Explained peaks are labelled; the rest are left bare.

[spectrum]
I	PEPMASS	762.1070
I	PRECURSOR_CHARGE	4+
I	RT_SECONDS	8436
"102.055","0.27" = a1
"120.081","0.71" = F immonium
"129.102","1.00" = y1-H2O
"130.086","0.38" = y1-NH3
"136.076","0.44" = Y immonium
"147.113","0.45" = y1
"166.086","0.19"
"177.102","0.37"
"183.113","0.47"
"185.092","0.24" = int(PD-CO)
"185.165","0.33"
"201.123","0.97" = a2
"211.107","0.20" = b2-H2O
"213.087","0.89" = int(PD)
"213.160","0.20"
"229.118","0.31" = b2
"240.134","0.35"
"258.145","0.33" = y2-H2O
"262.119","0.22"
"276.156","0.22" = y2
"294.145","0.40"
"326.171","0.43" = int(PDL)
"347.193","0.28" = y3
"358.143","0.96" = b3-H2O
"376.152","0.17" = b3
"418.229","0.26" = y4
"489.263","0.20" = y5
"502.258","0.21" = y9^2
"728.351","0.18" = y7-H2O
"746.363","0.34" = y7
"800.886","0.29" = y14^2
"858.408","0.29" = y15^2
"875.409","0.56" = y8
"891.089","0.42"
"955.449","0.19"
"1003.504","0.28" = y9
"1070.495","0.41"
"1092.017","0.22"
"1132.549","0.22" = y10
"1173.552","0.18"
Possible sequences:
* EVM(ox)PDLYFYRDPEEIEKEEQAAAEK (secure)
Molecular formula: C134H201N31O48S | Monoisotopic mass: 3044.3961 Da | Mass error: +0.9 ppm | Bonds covered: 13 of 24 | Measured neutral mass: 3044.399 Da

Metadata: The sample derives from Homo sapiens. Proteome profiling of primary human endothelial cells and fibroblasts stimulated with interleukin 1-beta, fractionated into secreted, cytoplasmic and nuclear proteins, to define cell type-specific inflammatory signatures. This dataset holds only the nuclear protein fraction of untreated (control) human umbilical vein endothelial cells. Conditions of this sample: strain: primary human umbilical vein endothelial cells (HUVEC); material: cells; extract: nuclear protein fraction; treatment: untreated control; method: Q Exactive, data-dependent label-free. Fragment ions were generated by HCD.